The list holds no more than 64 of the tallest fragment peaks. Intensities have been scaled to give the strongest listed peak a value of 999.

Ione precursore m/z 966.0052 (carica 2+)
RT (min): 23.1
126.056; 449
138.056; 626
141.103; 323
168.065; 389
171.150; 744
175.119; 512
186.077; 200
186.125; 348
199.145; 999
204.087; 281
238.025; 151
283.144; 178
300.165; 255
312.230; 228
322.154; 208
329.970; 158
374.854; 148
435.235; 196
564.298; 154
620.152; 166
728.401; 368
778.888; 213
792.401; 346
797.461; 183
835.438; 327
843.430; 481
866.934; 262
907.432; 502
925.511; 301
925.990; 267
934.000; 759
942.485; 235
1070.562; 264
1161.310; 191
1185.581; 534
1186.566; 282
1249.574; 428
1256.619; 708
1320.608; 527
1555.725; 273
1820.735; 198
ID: VVLNK(cam)ADQVDTQQLM(ox)R (0.75) or something else (0.25)
Neutral mass: 1929.996 Da
Labelled peaks:
126.056; 449 ?
138.056; 626 ?
141.103; 323 ?
168.065; 389 ?
171.150; 744 a2
175.119; 512 y1
186.077; 200 ?
186.125; 348 ?
199.145; 999 b2
204.087; 281 ?
238.025; 151 ?
283.144; 178 ?
300.165; 255 ?
312.230; 228 b3
322.154; 208 y2
329.970; 158 ?
374.854; 148 ?
435.235; 196 y3
564.298; 154 ?
620.152; 166 ?
728.401; 368 y6-CH4SO
778.888; 213 ?
792.401; 346 y6
797.461; 183 b7
835.438; 327 ?
843.430; 481 y7-CH4SO
866.934; 262 y14 2+
907.432; 502 y7
925.511; 301 b8
925.990; 267 ?
934.000; 759 p-CH4SO 2+
942.485; 235 ?
1070.562; 264 y9-CH4SO
1161.310; 191 ?
1185.581; 534 y10-CH4SO
1186.566; 282 ?
1249.574; 428 y10
1256.619; 708 y11-CH4SO
1320.608; 527 y11
1555.725; 273 ?
1820.735; 198 ?

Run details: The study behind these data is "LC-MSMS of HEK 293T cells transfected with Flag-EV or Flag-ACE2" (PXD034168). Source organism: Homo sapiens. Anti-FLAG M2 immunoprecipitation from transfected HEK293T lysates, SDS-PAGE, whole-lane excision, in-gel trypsin digestion; Easy-nLC 1000 nanoLC coupled to Q Exactive, searched with Proteome Discoverer 1.4. The sample: strain: HEK293T; material: cell lysate; genotype: Flag empty vector; treatment: bait: none (Flag empty vector control); extract: anti-FLAG M2 immunoprecipitation, whole gel lane. Cleaved with trypsin. Measured on Q Exactive HF (HCD).